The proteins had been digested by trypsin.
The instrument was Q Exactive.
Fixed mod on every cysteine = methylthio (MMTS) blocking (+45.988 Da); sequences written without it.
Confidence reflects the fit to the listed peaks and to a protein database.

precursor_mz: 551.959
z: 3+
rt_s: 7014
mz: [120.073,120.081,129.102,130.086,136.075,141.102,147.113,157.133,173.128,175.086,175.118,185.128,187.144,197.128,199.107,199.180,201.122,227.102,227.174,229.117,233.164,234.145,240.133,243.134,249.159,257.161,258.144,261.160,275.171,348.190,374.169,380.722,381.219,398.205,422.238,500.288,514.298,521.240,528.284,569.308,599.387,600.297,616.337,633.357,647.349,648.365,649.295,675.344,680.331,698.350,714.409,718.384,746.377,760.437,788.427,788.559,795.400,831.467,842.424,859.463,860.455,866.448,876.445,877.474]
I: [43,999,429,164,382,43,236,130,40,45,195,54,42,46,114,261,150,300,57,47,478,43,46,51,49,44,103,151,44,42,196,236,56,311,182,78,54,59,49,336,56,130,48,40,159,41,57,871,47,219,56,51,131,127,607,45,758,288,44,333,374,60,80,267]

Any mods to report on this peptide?
No, none to report.

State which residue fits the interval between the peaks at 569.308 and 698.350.
Here the gap is 129.042, a match for glutamate (E) with its residue mass of 129.043.

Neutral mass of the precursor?
1652.855 Da, obtained as 3 × (m/z − 1.00728).

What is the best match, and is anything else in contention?
FLREEIAPEFFQK (confidence 99%)

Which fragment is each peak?
120.081: imm F; 129.102: y1-H2O; 130.086: y1-NH3; 147.113: y1; 157.133: IA-CO internal; 185.128: IA internal; 199.107: PE-CO internal; 227.102: PE internal; 233.164: a2; 243.134: EI internal; 257.161: y2-H2O; 258.144: y2-NH3; 261.160: b2; 275.171: y2; 374.169: PEF internal; 398.205: y6²⁺; 422.238: y3; 521.240: PEFF internal; 569.308: y4; 647.349: a5; 649.295: PEFFQ internal; 675.344: b5; 698.350: y5; 760.437: a6; 788.427: b6; 795.400: y6; 831.467: a7; 859.463: b7; 866.448: y7

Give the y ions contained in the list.
y1, y2, y3, y4, y5, y6 and y7.

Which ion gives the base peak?
That's imm F at m/z 120.081, in other words the immonium ion of phenylalanine.